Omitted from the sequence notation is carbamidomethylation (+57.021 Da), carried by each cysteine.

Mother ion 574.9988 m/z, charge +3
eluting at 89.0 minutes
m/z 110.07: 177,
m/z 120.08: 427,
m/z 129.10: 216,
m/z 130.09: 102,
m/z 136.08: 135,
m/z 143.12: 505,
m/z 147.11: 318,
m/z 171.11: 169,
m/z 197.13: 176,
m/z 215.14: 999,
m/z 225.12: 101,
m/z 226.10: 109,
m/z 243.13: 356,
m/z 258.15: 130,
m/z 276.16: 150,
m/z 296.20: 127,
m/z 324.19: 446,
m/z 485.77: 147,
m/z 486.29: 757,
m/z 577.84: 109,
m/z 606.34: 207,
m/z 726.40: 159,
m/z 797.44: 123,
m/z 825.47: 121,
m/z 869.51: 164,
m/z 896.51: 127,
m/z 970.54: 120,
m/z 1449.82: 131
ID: ELVAVGLATHFVPLEK
Probability correct: 0.90
Alternatives: n/a
Modified residues: none | Explained intensity: 82% | Backbone bonds with an ion: 7 of 15 | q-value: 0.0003 | Source protein: 3-hydroxyisobutyryl-CoA hydrolase (LOC101263879, A0A3Q7J3Z0) | Position in protein: 179-194 | Order not shown by the fragments: E1-L2, V3-V5, L7-A8, T9-V12, P13-L14
Interpreted peaks: 147.11 = y1, 276.16 = y2, 486.29 = y4, 970.54 = y8, 485.77 = y8++, 577.84 = y10++, 606.34 = y11++, 243.13 = b2, 129.10 = y1-H2O, 130.09 = y1-NH3, 258.15 = y2-H2O, 225.12 = b2-H2O, 324.19 = b3-H2O, 215.14 = a2, 143.12 = int(VA-CO), 171.11 = int(VA), 197.13 = int(VP), 110.07 = imm. H, 120.08 = imm. F

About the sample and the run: Organism(s): Solanum lycopersicum. Experimental condition: strain: Micro-Tom; material: stamens from 10 mm floral buds. Enzyme: trypsin. The measurements were made on Q Exactive.